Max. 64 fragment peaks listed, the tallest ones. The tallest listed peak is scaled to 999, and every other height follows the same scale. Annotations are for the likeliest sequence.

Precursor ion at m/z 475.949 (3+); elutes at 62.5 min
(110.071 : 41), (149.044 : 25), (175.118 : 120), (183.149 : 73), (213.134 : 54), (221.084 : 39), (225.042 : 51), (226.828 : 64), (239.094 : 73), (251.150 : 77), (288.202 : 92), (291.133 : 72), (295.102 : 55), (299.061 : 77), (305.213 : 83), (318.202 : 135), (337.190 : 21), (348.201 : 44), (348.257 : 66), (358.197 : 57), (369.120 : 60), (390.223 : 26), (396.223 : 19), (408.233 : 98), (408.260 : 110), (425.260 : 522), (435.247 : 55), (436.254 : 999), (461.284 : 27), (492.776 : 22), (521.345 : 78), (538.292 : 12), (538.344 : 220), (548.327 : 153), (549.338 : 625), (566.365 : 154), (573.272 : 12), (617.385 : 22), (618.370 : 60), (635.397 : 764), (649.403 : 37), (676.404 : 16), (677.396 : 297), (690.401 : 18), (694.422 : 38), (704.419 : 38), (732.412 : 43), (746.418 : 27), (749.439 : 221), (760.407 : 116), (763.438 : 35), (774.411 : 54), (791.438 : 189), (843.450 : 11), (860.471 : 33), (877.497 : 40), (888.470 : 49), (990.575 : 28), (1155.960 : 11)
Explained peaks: 175.118 y1 | 288.202 y2 | 425.260 y3 | 213.134 y3++ | 538.344 y4 | 635.397 y5 | 318.202 y5++ | 749.439 y6 | 877.497 y7 | 990.575 y8 | 436.254 b1 | 549.338 b2 | 677.396 b3 | 791.438 b4 | 408.233 y3-NH3 | 618.370 y5-NH3 | 732.412 y6-NH3 | 860.471 y7-NH3 | 774.411 b4-NH3 | 408.260 a1 | 521.345 a2 | 649.403 a3 | 763.438 a4 | 251.150 int. IH | 348.201 int. PIH | 461.284 int. PIHL | 110.071 imm. H | 305.213 whole tag
Top candidate: (tmtpro)-MLQNPIHLR
Probability correct: 99%
Next best: none close
PTMs: a TMTpro tag on the N-terminus
Molecular formula: C57[13C]7H109N17[15N]2O15S
Calculated mass: 1424.8247 Da
Explained intensity: 77%
Cleavages seen: 8 of 8
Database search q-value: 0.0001
Observed mass: 1424.825 Da

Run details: The peptides come from proteins digested with trypsin. For these measurements the instrument was Orbitrap Fusion Lumos.